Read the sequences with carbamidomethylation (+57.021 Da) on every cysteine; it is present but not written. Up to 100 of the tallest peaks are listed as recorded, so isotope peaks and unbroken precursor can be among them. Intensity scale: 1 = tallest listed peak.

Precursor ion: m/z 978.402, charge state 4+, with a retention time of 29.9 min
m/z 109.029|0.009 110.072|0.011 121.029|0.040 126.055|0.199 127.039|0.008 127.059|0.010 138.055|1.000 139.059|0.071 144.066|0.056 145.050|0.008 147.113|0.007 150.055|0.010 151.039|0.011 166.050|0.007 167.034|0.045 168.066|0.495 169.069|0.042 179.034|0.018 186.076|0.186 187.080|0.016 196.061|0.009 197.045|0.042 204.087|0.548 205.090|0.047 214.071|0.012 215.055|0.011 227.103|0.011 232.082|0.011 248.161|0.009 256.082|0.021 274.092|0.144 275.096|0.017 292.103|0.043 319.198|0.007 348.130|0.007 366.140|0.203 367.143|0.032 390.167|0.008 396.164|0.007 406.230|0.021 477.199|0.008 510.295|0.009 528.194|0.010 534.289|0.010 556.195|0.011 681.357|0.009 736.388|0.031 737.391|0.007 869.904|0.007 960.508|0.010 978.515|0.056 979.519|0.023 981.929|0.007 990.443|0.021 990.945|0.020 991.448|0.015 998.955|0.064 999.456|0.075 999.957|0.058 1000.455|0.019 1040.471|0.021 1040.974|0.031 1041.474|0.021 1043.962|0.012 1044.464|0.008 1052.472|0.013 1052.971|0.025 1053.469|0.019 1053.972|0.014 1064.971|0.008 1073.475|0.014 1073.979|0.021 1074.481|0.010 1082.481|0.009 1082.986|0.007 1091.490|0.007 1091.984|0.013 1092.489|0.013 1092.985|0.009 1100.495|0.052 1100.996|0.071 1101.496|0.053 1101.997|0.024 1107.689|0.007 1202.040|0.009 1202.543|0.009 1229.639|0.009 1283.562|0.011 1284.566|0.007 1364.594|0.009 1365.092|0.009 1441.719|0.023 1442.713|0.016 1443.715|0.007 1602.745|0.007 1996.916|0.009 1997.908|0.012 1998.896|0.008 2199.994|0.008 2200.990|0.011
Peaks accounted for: -
Putative IDs: unidentified

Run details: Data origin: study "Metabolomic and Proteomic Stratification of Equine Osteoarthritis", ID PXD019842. The material is from Equus caballus. Experimental condition: material: synovial fluid; extract: native (no depletion). Proteins were proteolysed with trypsin. Spectra from Q Exactive.